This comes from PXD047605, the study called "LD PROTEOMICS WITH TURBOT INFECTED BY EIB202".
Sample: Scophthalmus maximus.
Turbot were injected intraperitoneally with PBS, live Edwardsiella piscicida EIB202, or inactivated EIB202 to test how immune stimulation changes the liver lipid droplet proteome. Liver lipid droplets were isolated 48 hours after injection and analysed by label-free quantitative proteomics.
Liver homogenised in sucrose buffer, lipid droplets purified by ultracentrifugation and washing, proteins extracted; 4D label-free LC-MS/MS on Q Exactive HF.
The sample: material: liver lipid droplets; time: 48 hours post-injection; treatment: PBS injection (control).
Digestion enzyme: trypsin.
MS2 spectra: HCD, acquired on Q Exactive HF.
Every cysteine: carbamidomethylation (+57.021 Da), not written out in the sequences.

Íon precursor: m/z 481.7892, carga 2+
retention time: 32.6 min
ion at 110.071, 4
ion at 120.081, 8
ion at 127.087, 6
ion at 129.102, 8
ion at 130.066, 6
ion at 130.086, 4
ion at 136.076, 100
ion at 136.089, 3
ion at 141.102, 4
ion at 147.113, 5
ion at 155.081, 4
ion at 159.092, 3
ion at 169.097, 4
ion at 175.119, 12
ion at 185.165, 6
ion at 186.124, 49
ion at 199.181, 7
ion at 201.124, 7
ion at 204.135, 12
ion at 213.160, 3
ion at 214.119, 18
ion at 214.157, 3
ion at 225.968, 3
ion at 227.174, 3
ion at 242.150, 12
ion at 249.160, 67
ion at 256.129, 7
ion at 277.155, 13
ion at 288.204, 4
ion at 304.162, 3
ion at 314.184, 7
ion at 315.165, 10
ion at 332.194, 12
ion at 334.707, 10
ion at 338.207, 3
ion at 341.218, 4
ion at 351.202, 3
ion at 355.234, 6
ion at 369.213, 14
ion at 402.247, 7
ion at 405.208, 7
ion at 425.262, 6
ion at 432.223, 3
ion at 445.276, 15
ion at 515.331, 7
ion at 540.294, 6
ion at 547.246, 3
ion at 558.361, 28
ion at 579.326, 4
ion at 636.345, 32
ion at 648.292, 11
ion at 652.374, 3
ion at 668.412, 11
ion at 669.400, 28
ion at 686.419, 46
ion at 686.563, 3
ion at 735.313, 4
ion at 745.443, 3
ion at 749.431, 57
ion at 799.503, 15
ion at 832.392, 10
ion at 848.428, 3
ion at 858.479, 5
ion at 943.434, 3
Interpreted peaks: y1-H2O 129.10, y1-NH3 130.09, Imm-Y 136.08, y1 147.11, y2-H2O 186.12, internal LL-CO 199.18, y2 204.14, internal LQ-CO 214.16, internal LL 227.17, internal LQ 242.15, a2 249.16, b2 277.16, y3-H2O 314.18, y3-NH3 315.17, y3 332.19, internal LQL 355.23, y4 445.28, y5 558.36, y6 686.42, y7 799.50
Candidate peptides: {"YLQLLQGK": 0.99}
Elemental formula: C45H75N11O12
Monoisotopic mass: 961.5597 Da
Matched intensity: 54%
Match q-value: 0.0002
Observed mass: 961.564 Da
Order taken from the database: none